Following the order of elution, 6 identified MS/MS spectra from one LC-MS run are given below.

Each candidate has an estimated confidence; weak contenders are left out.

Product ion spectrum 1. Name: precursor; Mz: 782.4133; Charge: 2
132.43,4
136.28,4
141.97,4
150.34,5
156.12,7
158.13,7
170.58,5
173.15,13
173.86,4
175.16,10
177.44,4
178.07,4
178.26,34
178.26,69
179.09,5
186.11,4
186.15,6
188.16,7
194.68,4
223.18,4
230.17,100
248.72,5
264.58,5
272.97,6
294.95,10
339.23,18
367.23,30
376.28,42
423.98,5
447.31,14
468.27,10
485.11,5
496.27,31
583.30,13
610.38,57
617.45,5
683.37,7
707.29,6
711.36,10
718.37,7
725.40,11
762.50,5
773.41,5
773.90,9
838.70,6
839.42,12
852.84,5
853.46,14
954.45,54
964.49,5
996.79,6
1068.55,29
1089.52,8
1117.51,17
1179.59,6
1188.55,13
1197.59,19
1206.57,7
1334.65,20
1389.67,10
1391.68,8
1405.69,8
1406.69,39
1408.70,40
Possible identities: {"(tmt)-HESQQDYAK(tmt)": "99%"}
Explained peaks: {"230.17": "cleaved tag", "339.23": "a1", "367.23": "b1", "376.28": "y1", "447.31": "y2", "468.27": "a2", "496.27": "b2", "583.30": "b3", "610.38": "y3", "683.37": "a4", "711.36": "b4", "725.40": "y4", "773.41": "parent-H2O^2", "773.90": "parent-NH3^2", "839.42": "b5", "853.46": "y5", "954.45": "b6", "964.49": "y6-NH3", "1068.55": "y7", "1089.52": "a7", "1117.51": "b7", "1179.59": "y8-H2O", "1188.55": "b8", "1197.59": "y8"}

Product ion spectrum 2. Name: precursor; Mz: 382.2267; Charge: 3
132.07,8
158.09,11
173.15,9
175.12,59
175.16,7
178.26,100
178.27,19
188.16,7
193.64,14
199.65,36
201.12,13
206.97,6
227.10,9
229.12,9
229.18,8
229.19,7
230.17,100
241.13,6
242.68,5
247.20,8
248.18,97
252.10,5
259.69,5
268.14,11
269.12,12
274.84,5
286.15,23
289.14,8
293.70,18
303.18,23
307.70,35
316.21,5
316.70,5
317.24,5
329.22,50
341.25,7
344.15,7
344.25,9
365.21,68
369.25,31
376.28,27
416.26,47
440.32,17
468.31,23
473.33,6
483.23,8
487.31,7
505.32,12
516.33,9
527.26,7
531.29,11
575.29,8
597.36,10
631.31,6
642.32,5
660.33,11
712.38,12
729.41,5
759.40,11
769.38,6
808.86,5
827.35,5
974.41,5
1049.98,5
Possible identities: {"(tmt)-RVEDLQR": "99%"}
Explained peaks: {"158.09": "y1-NH3", "175.12": "y1", "193.64": "b1^2", "230.17": "cleaved tag", "286.15": "y2-NH3", "303.18": "y2", "307.70": "b3^2", "344.15": "int VED", "365.21": "b4^2", "416.26": "y3", "468.31": "b2-NH3", "531.29": "y4", "597.36": "b3-NH3", "642.32": "y5-H2O", "660.33": "y5", "712.38": "b4-NH3", "729.41": "b4", "759.40": "y6"}

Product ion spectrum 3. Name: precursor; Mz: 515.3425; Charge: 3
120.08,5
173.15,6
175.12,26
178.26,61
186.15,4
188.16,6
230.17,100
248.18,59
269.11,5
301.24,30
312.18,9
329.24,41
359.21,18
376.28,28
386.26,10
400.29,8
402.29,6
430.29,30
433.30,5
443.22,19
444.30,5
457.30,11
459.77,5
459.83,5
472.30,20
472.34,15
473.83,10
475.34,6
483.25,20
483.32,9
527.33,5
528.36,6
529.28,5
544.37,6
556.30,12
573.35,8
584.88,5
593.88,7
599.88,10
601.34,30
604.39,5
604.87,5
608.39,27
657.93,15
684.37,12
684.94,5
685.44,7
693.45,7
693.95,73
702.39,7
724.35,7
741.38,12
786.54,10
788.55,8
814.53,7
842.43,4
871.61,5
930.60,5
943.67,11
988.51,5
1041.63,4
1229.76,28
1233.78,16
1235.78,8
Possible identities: {"(tmt)-VQGSPLK(tmt)K(tmt)": "95%"}
Explained peaks: {"230.17": "cleaved tag", "301.24": "a1", "329.24": "b1", "376.28": "y1", "457.30": "b2", "472.34": "y4^2", "544.37": "y6^2", "584.88": "b7^2", "599.88": "y7-NH3^2", "608.39": "y7^2", "943.67": "y4"}
Another precursor seems to contribute: (tmt)-EIETTGQIMHR, charge 3, m/z 515.27; its peaks: y1 175.12, y2 312.18, y3 443.22, b2 472.30, y4 556.30, b3 601.34, b4 702.39, y6 741.38, y7 842.43, b7 988.51

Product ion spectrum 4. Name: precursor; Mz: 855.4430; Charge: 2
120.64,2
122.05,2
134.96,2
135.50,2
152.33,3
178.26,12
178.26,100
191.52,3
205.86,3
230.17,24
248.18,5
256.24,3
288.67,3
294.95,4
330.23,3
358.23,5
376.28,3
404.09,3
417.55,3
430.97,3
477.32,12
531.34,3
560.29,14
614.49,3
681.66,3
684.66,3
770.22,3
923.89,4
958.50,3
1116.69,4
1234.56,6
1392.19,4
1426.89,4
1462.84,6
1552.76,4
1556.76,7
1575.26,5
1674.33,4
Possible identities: {"(tmt)-QSDVGLEC(cam)DTK(tmt)": "90%"}
Explained peaks: {"230.17": "cleaved tag", "330.23": "a1", "358.23": "b1", "376.28": "y1", "477.32": "y2", "560.29": "b3", "958.50": "b7"}

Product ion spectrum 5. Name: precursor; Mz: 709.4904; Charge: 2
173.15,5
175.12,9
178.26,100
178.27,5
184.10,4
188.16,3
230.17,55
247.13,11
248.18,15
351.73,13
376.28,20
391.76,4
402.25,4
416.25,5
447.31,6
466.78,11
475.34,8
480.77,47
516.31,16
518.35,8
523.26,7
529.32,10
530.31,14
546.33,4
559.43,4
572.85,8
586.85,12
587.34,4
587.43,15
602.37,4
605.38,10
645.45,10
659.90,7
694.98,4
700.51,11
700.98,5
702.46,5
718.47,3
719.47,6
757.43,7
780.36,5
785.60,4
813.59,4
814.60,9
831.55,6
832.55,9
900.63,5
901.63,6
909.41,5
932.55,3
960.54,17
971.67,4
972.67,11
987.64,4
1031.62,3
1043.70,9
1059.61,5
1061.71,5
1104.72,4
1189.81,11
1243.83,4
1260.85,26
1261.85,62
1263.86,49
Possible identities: {"(tmt)-K(tmt)LLSAAK(tmt)": "90%"}
Explained peaks: {"230.17": "cleaved tag", "376.28": "y1", "447.31": "y2", "518.35": "y3", "559.43": "a1", "587.43": "b1", "605.38": "y4", "700.51": "b2", "718.47": "y5", "785.60": "a3", "813.59": "b3", "831.55": "y6", "900.63": "b4", "901.63": "b4 13C", "971.67": "b5"}

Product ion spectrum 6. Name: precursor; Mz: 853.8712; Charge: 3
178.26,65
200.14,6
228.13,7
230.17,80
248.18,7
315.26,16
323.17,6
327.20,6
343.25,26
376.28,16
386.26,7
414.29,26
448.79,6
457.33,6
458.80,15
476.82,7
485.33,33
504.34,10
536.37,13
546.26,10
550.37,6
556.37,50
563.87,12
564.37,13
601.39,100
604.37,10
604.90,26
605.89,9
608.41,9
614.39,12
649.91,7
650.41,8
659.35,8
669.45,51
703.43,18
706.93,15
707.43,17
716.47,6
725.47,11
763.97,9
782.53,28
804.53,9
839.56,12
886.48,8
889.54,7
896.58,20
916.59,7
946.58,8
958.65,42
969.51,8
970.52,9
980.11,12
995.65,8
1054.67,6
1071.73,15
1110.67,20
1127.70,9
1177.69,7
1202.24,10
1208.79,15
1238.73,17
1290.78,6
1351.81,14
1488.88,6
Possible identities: {"(tmt)-LAAAILGGVDQIHIK(tmt)PGAK(tmt)": "99%"}
Explained peaks: {"228.13": "int LGG", "230.17": "cleaved tag", "315.26": "a1", "327.20": "int AAAI", "343.25": "b1", "376.28": "y1", "414.29": "b2", "457.33": "a3", "485.33": "b3", "504.34": "y3", "536.37": "y6^2", "556.37": "b4", "601.39": "y4", "604.90": "y7^2", "608.41": "int HIK(tmt)", "669.45": "b5", "725.47": "y9^2", "782.53": "b6", "839.56": "b7", "889.54": "y13^2", "896.58": "b8", "958.65": "y5", "980.11": "b15^2", "995.65": "b9", "1071.73": "y6", "1110.67": "b10", "1208.79": "y7", "1238.73": "b11", "1351.81": "b12", "1488.88": "b13"}
Another precursor seems to contribute: (tmt)-EK(tmt)LSPLTANLM(ox)NLLAENGR, charge 3, m/z 853.49; its peaks: y5 546.26, y6 659.35, b2 716.47, y8 886.48, b4 916.59

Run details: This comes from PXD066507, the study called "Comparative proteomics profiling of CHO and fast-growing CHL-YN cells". The sample is from Cricetulus griseus. Conditions of this sample: tmt channels: CHO-K1-IgG cells, CHL-YN-IgG cells, lung tissue (triplicates); fraction: 23. Digestion: trypsin. The instrument in this experiment was Orbitrap Fusion Lumos; ions were fragmented by HCD.